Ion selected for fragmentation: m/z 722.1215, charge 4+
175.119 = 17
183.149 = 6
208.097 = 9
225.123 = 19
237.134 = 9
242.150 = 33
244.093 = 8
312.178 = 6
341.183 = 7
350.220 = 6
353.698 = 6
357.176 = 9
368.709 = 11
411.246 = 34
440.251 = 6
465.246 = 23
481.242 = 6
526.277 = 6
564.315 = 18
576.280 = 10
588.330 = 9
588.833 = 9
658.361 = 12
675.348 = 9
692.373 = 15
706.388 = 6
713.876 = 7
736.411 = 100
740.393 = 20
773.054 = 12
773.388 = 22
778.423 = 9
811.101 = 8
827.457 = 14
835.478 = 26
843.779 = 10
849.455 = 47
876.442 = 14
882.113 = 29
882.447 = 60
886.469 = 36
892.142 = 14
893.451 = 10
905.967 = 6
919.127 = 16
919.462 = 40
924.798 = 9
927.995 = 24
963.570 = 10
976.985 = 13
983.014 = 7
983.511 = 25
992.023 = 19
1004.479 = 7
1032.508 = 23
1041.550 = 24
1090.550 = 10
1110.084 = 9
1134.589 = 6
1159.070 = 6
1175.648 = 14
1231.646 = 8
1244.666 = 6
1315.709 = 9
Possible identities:
1) LQDVIHVQGGSPLQAS(ph)PDKVPLDVHR: 99%
Mods: phosphorylation on S16
Precursor mass error: -1.0 ppm
Explained intensity: 69%
Bonds covered: 16 of 25
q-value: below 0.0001
From protein: cGMP-dependent protein kinase 2 (Prkg2, Q61410)
Position in protein: 82-107
Observed mass: 2884.457 Da
Peak labels: 175.119 (y1); 312.178 (y2); 411.246 (y3); 526.277 (y4); 736.411 (y6); 368.709 (y6++); 835.478 (y7); 963.570 (y8); 1175.648 (y10); 588.330 (y10++); 876.442 (y15++); 976.985 (y18++); 1090.550 (y20++); 1159.070 (y21++); 773.054 (y21+++); 843.779 (y23+++); 882.113 (y24+++); 924.798 (y25+++); 242.150 (b2); 357.176 (b3); 706.388 (b6); 353.698 (b6++); 1134.589 (b11); 1231.646 (b12); 1244.666 (y11-H3PO4); 1315.709 (y12-H3PO4); 658.361 (y12-H3PO4++); 827.457 (y15-H3PO4++); 927.995 (y18-H3PO4++); 992.023 (y19-H3PO4++); 1032.508 (y19-NH3++); 1041.550 (y20-H3PO4++); 1110.084 (y21-H3PO4++); 225.123 (b2-NH3); 237.134 (int HV); 244.093 (int QD); 341.183 (int PDK); 350.220 (int VIH); 440.251 (int PDKV); 465.246 (int DVIH); 588.833 (y10++ M+1); 773.388 (y21+++ M+1); 882.447 (y24+++ M+1)

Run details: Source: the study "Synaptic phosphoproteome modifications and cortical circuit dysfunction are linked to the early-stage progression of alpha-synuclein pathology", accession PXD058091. The sample was obtained from Mus musculus. The sample: strain: C57; material: sensorimotor cortex homogenate; treatment: alpha-synuclein preformed fibrils; time: 3 months post-injection; extract: phosphopeptide enrichment (PolyMAC). Proteolysis was carried out with trypsin. Instrument used: Orbitrap Fusion Lumos. Fragmentation used: HCD.